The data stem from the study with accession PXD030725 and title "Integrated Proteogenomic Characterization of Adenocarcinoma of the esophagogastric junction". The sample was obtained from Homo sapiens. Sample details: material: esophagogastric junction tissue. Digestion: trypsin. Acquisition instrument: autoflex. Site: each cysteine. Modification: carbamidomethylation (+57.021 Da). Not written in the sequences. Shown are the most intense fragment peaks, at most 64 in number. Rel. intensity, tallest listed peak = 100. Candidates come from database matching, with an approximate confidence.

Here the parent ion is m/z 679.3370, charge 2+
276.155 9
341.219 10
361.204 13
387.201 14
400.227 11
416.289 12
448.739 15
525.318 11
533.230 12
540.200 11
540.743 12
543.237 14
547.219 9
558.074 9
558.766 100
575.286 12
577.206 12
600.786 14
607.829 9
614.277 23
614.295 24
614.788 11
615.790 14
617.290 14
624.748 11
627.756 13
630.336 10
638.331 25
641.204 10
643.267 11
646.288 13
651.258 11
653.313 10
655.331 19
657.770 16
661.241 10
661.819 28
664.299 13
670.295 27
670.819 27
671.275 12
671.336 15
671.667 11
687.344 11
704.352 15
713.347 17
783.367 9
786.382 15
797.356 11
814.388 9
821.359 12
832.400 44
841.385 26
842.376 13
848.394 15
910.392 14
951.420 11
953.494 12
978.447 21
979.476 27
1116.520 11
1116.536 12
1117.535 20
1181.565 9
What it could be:
* LQHFQELGEEK [99%]
Mods: none | Calculated mass: 1356.6674 Da | Matched intensity: 31% | Cleavages seen: 8 of 10 | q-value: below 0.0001 | Organism: Homo sapiens | Measured neutral mass: 1356.659 Da
Peaks accounted for:
276.155 9 y2
341.219 10 n/a
361.204 13 b3-H2O
387.201 14 n/a
400.227 11 n/a
416.289 12 n/a
448.739 15 b7++
525.318 11 n/a
533.230 12 n/a
540.200 11 n/a
540.743 12 n/a
543.237 14 n/a
547.219 9 n/a
558.074 9 n/a
558.766 100 y9++
575.286 12 n/a
577.206 12 n/a
600.786 14 n/a
607.829 9 n/a
614.277 23 y10-NH3++
614.295 24 n/a
614.788 11 n/a
615.790 14 n/a
617.290 14 n/a
624.748 11 n/a
627.756 13 n/a
630.336 10 n/a
638.331 25 n/a
641.204 10 n/a
643.267 11 n/a
646.288 13 n/a
651.258 11 n/a
653.313 10 n/a
655.331 19 n/a
657.770 16 n/a
661.241 10 n/a
661.819 28 n/a
664.299 13 n/a
670.295 27 n/a
670.819 27 precursor-NH3++
671.275 12 n/a
671.336 15 n/a
671.667 11 n/a
687.344 11 n/a
704.352 15 y6
713.347 17 n/a
783.367 9 b6
786.382 15 n/a
797.356 11 n/a
814.388 9 y7-H2O
821.359 12 n/a
832.400 44 y7
841.385 26 n/a
842.376 13 n/a
848.394 15 n/a
910.392 14 n/a
951.420 11 n/a
953.494 12 b8
978.447 21 n/a
979.476 27 y8
1116.520 11 n/a
1116.536 12 y9
1117.535 20 n/a
1181.565 9 n/a